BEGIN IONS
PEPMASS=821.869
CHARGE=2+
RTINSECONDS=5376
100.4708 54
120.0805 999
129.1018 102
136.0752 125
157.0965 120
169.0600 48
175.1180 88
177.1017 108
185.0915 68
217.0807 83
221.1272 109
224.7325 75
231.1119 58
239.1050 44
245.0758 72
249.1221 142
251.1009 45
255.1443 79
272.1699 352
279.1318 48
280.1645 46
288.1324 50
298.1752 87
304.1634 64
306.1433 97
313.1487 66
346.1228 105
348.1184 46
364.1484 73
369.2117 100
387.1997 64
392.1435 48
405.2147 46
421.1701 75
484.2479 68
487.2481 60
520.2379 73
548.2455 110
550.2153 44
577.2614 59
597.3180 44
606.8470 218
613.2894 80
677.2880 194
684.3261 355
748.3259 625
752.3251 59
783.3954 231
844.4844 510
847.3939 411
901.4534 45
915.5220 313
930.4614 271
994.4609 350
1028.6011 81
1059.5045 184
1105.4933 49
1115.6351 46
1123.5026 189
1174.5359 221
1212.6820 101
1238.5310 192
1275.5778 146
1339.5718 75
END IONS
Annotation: 120.0805 F immonium, 129.1018 a2, 157.0965 b2, 175.1180 y1, 217.0807 int(TD), 221.1272 int(FT-CO), 231.1119 int(FT-H2O), 245.0758 int(DE), 249.1221 int(FT), 255.1443 y2-NH3, 272.1699 y2, 288.1324 int(GFT-H2O), 304.1634 b3, 306.1433 int(GFT), 346.1228 int(TDE), 348.1184 int(AEM(ox)), 364.1484 int(FTD), 387.1997 b4-H2O, 392.1435 int(DEF), 405.2147 b4, 421.1701 int(GFTD), 484.2479 y4-CH4SO, 520.2379 b5, 548.2455 y4, 613.2894 y5-CH4SO, 677.2880 y5, 684.3261 y6-CH4SO, 748.3259 y6, 783.3954 y7-CH4SO, 847.3939 y7, 930.4614 y8-CH4SO, 994.4609 y8, 1059.5045 y9-CH4SO, 1105.4933 y9-H2O, 1123.5026 y9, 1174.5359 y10-CH4SO, 1238.5310 y10, 1275.5778 y11-CH4SO, 1339.5718 y11
Proposed peptides:
* VGFTDEFVAEM(ox)EPR 90%
Modifications: oxidation on M11
Chemical formula: C72H107N17O25S
Share of listed intensity explained: 73%
Bonds covered: 11 of 13
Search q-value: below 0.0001
Neutral mass: 1641.723 Da
Order not fixed by the main ion series: V1-G2, M11-E12

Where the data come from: Conditions of this sample: organism: Arabidopsis thaliana; strain: Col-0; material: purified chloroplasts from rosette leaves; time: about 9 weeks after sowing; medium: potting mix, short day (10 h light); extract: PreOmics iST lysis, S-trap tryptic digest. Proteolysis: trypsin. Spectra were recorded on Q Exactive HF using HCD fragmentation.